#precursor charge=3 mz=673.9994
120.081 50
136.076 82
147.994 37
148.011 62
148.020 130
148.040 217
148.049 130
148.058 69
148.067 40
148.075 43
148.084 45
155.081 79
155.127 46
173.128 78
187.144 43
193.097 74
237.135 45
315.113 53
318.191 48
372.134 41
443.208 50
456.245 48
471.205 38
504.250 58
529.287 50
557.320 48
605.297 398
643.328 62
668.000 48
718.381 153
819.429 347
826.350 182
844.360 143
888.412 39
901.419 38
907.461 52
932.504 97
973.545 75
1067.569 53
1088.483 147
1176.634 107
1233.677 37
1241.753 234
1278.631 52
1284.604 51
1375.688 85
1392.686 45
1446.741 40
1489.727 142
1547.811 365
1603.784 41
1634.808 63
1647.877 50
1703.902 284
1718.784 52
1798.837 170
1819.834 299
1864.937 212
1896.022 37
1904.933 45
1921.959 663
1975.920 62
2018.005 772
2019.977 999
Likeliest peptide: VHYENNSPFLTITSMTR(+10.01)
Confidence: 99%
Theoretical neutral mass: 2018.9759 Da; Share of listed intensity explained: 34%; Species: Homo sapiens; Precursor neutral mass: 2018.976 Da; Residues whose order the peaks leave open: V1-H2, Y3-S7, P8-F9, M15-R17
Marked peaks:
2019.98: precursor
605.30: y5
819.43: y7
826.35: b7-H2O
718.38: y6
1088.48: b9
844.36: b7
1176.63: y10
136.08: immonium Y
504.25: y4
1284.60: b11-H2O
120.08: immonium F
668.00: precursor-H2O³⁺
237.14: b2
1603.78: b14

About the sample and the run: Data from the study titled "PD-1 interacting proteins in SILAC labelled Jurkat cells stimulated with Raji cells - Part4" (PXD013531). The sample under study is from Homo sapiens. Protein digestion was performed with trypsin. Instrument | Orbitrap Fusion Lumos. Fragment m/z values are singly charged equivalents where a charge could be assigned, and as recorded otherwise.